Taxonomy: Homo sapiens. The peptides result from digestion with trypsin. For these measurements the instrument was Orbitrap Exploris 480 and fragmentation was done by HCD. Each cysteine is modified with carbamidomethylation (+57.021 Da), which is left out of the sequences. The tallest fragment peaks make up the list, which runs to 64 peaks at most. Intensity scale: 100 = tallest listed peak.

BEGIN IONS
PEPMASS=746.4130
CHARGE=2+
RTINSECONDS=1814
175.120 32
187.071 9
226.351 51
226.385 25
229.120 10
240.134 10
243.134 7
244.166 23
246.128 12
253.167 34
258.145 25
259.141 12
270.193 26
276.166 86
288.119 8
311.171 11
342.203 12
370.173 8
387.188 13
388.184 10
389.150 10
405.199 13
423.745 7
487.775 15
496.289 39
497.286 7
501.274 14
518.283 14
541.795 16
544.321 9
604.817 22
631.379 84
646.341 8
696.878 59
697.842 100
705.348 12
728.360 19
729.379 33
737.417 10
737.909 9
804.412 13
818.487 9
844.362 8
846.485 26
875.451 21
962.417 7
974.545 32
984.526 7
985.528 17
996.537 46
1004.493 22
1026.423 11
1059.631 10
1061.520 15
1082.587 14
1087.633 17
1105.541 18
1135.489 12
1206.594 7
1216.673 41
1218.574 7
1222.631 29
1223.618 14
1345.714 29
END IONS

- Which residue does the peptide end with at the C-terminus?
  That is lysine (K).

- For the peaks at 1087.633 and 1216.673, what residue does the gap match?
  The step is 129.040; glutamate (E) has residue mass 129.043 and matches it.

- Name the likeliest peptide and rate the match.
  1. LRPEPPGVQLEEK [99%]

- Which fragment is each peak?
  y9 996.537, b11 1216.673, b4 496.289, b2-NH3 253.167, b9 974.545, b12 1345.714, y11 1222.631, b2 270.193, b8 846.485, y2-H2O 258.145, b10 1087.633, b9++ 487.775, y4 518.283, y3-H2O 387.188, y3 405.199, a10 1059.631, a8 818.487, b10++ 544.321, y5 646.341, b8++ 423.745
Likely co-fragmented peptide: GETTTEAVDAATAEK (2+, m/z 747.35): b2 187.071, b3 288.119, y8 804.412, y9 875.451, y10 1004.493, y11 1105.541, y12 1206.594